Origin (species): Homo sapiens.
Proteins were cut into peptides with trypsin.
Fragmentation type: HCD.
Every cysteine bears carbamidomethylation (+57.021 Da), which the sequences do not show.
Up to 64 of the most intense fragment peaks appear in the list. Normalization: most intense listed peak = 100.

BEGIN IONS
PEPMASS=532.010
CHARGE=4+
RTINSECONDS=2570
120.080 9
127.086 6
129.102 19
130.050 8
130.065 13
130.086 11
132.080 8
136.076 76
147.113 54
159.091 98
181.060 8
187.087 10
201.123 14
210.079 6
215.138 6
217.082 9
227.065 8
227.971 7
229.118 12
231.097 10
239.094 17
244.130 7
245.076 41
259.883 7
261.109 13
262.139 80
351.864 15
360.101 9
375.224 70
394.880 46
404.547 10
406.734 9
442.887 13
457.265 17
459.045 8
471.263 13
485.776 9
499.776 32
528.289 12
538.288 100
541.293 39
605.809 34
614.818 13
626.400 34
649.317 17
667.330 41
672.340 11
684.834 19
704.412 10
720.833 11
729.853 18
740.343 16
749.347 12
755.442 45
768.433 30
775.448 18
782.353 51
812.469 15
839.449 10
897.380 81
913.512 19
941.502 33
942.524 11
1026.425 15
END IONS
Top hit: RKVELEWGTEDDEYLDK
Probability: 0.90
Mods: none
Chemical formula: C93H141N23O34
Explained intensity: 71%
Cleavages seen: 12 of 16
Species: Homo sapiens
Precursor neutral mass: 2124.011 Da
Annotated peaks: y1-18 (129.102); y1-17 (130.086); immonium Y (136.076); y1 (147.113); immonium W (159.091); VE-28 internal (201.123); ED-28 internal (217.082); ED-18 internal (227.065); VE internal (229.118); TE internal (231.097); y2-18 (244.130); ED internal (245.076); y2 (262.139); EDD internal (360.101); y3 (375.224); b7^2 (471.263); b8^2 (499.776); y4 (538.288); b9-18^2 (541.293); b10-18^2 (605.809); b10^2 (614.818); b5 (626.400); y5-18 (649.317); y5 (667.330); b11^2 (672.340); b12-18^2 (720.833); b12^2 (729.853); b6 (755.442); y6 (782.353); y7 (897.380); y8 (1026.425)